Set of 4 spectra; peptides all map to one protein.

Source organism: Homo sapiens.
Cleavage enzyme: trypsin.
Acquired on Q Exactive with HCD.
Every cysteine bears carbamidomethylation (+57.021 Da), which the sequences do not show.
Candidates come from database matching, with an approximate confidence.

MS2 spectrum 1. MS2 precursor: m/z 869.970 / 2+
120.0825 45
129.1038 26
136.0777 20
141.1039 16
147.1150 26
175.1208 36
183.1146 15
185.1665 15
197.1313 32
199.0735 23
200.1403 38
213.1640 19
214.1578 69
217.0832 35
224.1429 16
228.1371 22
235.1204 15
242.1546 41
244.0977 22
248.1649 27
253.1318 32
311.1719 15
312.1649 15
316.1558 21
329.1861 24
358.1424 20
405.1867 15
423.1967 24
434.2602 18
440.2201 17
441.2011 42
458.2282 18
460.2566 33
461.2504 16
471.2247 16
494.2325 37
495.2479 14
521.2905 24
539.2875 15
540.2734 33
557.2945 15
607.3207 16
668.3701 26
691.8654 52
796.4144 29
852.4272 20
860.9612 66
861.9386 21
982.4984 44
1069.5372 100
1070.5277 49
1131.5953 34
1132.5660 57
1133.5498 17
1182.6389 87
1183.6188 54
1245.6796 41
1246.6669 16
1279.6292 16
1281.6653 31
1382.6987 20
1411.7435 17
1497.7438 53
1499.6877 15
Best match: QLSEVLSWQFSSVTK, 99%
Marked peaks: 120.0825 = F immonium, 129.1038 = y1-H2O, 147.1150 = y1, 199.0735 = internal-SE-H2O, 214.1578 = a2, 217.0832 = internal-SE, 224.1429 = b2-H2O, 242.1546 = b2, 248.1649 = y2, 311.1719 = b3-H2O, 329.1861 = b3, 434.2602 = y4, 440.2201 = b4-H2O, 441.2011 = b4-NH3, 458.2282 = b4, 521.2905 = y5, 539.2875 = b5-H2O, 540.2734 = b5-NH3, 557.2945 = b5, 668.3701 = y6, 796.4144 = y7, 860.9612 = precursor-H2O++, 982.4984 = y8, 1069.5372 = y9, 1182.6389 = y10, 1281.6653 = y11, 1497.7438 = y13

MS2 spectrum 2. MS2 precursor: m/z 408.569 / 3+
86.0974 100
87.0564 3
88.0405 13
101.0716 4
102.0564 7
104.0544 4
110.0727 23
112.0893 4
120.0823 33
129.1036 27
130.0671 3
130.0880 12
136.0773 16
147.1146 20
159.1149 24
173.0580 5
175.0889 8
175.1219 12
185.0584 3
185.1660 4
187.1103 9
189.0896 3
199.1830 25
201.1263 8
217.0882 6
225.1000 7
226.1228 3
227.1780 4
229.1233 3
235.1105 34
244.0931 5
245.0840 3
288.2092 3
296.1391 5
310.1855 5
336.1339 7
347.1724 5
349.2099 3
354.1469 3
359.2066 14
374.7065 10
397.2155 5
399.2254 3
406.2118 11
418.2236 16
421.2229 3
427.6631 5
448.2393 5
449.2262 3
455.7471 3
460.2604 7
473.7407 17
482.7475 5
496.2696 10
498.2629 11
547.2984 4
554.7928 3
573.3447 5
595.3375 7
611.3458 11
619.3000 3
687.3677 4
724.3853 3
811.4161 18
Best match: LISVSEVHPSR, 99%
Marked peaks: 86.0974 = L/I immonium, 102.0564 = E immonium, 110.0727 = H immonium, 112.0893 = R-NH3 immonium, 175.1219 = y1, 199.1830 = a2, 227.1780 = b2, 359.2066 = y3, 406.2118 = y7++, 421.2229 = internal-VHPS, 455.7471 = y8++, 496.2696 = y4, 547.2984 = y10-NH3++, 595.3375 = y5, 611.3458 = b6-H2O, 724.3853 = y6, 811.4161 = y7

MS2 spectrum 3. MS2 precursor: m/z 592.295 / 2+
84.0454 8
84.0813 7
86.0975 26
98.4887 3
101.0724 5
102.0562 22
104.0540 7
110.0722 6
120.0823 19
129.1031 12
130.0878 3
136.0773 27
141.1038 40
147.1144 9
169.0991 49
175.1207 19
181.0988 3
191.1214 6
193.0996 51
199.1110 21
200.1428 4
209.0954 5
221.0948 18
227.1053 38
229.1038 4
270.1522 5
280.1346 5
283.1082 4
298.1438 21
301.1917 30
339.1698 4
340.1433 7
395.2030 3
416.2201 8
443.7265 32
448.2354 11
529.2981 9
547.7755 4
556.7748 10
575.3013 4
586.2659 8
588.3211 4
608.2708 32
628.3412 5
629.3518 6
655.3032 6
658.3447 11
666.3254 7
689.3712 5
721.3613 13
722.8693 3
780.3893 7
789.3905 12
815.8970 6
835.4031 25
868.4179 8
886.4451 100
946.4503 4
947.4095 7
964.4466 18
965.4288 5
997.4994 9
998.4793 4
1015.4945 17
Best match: APEPMELDGPK, 99%
Marked peaks: 84.0454 = E-H2O immonium, 84.0813 = K-NH3 immonium, 86.0975 = L/I immonium, 102.0562 = E immonium, 104.0540 = M immonium, 129.1031 = y1-H2O, 130.0878 = y1-NH3, 141.1038 = a2, 147.1144 = y1, 169.0991 = b2, 199.1110 = internal-PE-CO, 209.0954 = internal-PE-H2O, 227.1053 = internal-PE, 229.1038 = internal-PM, 280.1346 = b3-H2O, 298.1438 = b3, 301.1917 = y3, 416.2201 = y4, 443.7265 = y8++, 547.7755 = y10-H2O++, 556.7748 = y10++, 658.3447 = y6, 789.3905 = y7, 886.4451 = y8, 1015.4945 = y9

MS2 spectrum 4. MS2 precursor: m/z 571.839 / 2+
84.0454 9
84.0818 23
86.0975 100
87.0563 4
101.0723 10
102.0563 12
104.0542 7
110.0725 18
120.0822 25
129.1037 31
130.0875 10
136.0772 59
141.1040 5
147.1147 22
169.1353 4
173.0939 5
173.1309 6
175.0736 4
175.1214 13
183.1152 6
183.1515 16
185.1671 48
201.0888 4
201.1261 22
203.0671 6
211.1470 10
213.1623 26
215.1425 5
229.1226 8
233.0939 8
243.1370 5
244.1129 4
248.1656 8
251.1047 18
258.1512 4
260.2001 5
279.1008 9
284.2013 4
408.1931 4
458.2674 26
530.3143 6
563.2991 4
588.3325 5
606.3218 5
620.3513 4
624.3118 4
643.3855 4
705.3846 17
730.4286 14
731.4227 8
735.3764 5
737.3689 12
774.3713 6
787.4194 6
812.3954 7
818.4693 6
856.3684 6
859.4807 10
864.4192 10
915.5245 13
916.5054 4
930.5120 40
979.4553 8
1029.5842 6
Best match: IVAESLQQVR, 99%
Marked peaks: 84.0454 = E-H2O immonium, 86.0975 = L/I immonium, 101.0723 = Q immonium, 102.0563 = E immonium, 175.1214 = y1, 185.1671 = a2, 213.1623 = b2, 284.2013 = b3, 530.3143 = y4, 730.4286 = y6, 859.4807 = y7, 930.5120 = y8, 1029.5842 = y9

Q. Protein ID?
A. Signal transducer and activator of transcription 1-alpha/beta (STAT1, P42224).

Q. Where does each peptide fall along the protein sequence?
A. IVAESLQQVR (265-274), QLSEVLSWQFSSVTK (497-511), APEPMELDGPK (687-697), LISVSEVHPSR (706-716).

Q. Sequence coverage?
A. Together they cover 47 out of 750 residues (6%).